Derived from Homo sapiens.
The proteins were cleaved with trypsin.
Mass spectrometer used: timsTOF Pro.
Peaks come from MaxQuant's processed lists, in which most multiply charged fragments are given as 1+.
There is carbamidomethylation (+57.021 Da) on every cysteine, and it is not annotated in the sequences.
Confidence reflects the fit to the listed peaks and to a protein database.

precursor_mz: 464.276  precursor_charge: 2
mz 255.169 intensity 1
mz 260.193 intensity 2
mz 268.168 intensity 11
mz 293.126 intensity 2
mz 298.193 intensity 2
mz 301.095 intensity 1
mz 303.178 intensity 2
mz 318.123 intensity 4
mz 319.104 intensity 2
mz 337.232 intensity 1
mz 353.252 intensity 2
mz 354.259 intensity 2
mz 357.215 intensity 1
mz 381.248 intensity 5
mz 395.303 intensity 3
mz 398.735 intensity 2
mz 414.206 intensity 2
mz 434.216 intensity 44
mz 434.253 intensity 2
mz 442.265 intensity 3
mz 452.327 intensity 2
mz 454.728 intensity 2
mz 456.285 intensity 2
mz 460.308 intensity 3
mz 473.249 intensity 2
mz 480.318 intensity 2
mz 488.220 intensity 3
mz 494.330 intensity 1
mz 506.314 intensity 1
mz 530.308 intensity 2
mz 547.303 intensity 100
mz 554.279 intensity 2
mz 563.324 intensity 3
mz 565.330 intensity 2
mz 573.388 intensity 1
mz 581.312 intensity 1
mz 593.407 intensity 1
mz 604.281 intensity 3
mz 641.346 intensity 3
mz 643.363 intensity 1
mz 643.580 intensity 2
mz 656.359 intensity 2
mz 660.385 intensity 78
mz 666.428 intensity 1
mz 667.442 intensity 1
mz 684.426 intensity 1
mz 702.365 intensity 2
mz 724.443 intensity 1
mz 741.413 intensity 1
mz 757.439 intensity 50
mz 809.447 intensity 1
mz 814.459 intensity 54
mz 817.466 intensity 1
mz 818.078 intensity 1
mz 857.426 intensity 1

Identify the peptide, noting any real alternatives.
IGPLIVCR (prob. 99%)

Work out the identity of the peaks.
y4 at 547.303, y5 at 660.385, y7 at 814.459, y6 at 757.439, y3 at 434.216, b3 at 268.168, b4 at 381.248, y2-NH3 at 318.123, a4 at 353.252, b5 at 494.330, b6 at 593.407, y5-NH3 at 643.363

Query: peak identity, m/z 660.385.
m/z 660.385 represents y5, namely the last 5 residues (LIVCR), charge 1+.

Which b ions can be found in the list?
b3, b4, b5 and b6.

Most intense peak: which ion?
m/z 547.303 represents y4, namely the last 4 residues (IVCR), charge 1+.

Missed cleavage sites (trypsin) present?
None were missed.